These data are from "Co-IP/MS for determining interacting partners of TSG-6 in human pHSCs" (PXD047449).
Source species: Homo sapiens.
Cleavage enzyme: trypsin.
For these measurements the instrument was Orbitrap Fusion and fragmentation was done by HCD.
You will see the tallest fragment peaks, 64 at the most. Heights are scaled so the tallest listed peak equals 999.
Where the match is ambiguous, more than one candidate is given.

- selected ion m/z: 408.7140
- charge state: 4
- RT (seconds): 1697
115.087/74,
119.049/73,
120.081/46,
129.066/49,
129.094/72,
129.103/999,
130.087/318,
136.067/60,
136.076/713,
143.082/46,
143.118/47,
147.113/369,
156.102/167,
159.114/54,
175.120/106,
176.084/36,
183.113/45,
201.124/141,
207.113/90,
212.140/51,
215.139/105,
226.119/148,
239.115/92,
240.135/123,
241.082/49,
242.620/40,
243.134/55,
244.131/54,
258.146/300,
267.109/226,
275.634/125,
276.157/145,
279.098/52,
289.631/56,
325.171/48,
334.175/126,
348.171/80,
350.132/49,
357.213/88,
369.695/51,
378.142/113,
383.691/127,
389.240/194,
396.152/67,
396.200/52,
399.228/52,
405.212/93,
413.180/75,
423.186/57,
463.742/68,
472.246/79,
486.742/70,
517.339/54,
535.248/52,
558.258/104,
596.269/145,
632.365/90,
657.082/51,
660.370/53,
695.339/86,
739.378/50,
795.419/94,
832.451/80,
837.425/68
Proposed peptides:
1. HEEK(lac)VAAYDKLEK: 0.75
Fragment matches:
147.113  y1+
276.157  y2+
389.240  y3+
517.339  y4+
632.365  y5+
795.419  y6+
267.109  b2+
396.152  b3+
596.269  b4+
695.339  b5+
348.171  b5++
383.691  b6++
837.425  b7+
558.258  b9++
129.103  y1-H2O+
130.087  y1-NH3+
258.146  y2-H2O+
739.378  y12-NH3++
378.142  b3-H2O+
289.631  b4-H2O++
239.115  a2+
115.087  internal-AA-CO
143.082  internal-AA
215.139  internal-LE-CO
243.134  internal-LE
244.131  internal-DK
279.098  internal-YD
357.213  internal-DKL
405.212  internal-VAAY
136.076  Y immonium